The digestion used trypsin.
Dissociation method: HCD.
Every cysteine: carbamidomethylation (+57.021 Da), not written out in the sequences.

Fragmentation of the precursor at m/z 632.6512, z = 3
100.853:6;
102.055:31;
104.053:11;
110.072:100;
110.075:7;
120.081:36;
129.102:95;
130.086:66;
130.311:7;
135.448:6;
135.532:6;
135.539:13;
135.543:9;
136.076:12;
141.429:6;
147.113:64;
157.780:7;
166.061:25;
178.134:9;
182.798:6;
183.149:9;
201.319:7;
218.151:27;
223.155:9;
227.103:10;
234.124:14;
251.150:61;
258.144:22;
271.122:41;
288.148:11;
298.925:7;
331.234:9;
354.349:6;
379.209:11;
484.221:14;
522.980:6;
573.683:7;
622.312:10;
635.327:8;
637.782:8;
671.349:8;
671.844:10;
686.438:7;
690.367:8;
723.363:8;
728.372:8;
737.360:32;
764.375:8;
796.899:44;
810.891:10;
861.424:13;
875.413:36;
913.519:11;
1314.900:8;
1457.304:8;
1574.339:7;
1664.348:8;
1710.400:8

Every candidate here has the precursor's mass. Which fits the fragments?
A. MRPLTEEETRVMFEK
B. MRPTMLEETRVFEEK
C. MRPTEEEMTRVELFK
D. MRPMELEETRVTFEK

Answer: A
Counting the matched b and y ions gives 8 for A, 4 for B, 3 for C and 5 for D.

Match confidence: 99%
Fragment annotation: imm E (102.06) | imm M (104.05) | imm F (120.08) | y1-18 (129.10) | y1-17 (130.09) | y1 (147.11) | y2-18 (258.14) | b2-17 (271.12) | b2 (288.15) | b10^2 (622.31) | y5-18 (635.33) | b11^2 (671.84) | b6 (728.37) | b12^2 (737.36) | b13^2 (810.89) | b14^2 (875.41)